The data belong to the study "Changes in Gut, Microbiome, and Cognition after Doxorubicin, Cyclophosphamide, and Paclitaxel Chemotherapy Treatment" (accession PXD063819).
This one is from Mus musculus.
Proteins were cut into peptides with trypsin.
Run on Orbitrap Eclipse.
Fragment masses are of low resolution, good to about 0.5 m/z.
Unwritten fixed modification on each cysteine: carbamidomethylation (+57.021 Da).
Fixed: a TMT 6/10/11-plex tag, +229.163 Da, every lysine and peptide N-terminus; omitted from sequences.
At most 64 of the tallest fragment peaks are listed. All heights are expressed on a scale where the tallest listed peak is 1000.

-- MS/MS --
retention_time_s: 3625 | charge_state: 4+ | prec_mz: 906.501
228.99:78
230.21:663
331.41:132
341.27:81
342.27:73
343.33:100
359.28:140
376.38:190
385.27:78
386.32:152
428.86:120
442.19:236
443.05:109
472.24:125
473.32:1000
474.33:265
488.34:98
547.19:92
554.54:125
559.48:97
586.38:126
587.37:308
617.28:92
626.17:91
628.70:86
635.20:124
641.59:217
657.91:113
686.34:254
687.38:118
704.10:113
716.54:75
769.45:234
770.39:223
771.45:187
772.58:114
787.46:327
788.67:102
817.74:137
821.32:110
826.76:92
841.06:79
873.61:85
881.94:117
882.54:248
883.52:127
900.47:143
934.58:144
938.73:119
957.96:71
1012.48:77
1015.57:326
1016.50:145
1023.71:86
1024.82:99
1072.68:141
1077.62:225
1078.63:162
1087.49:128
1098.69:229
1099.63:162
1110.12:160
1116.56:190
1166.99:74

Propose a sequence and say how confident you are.
EEVVTIDTWM[Oxidation]QGLLKPTCLYGQLPK
ID confidence: almost certain, 99%

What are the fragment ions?
473.32 = y2; 787.46 = b5; 1015.57 = b7; 587.37 = b3; 474.33 = y2 13C; 686.34 = b4; 882.54 = b6-H2O; 769.45 = b5-H2O; 376.38 = y1; 1116.56 = b8; 386.32 = y5++; 1016.50 = b7 13C; 934.58 = y6; 900.47 = b6; 359.28 = b1 or y1-NH3; 883.52 = b6-H2O 13C; 586.38 = y3; 938.73 = y12++; 687.38 = b4 13C; 488.34 = b2; 1023.71 = y14++

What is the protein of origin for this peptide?
Glutathione S-transferase P 2 (Gstp2, P46425), residues 31 to 55 (not unique: other genes encoding it, 1).

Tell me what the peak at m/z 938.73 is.
The ion y12++ gives the peak at m/z 938.73; it corresponds to the last 12 residues (LKPTCLYGQLPK), charge 2+.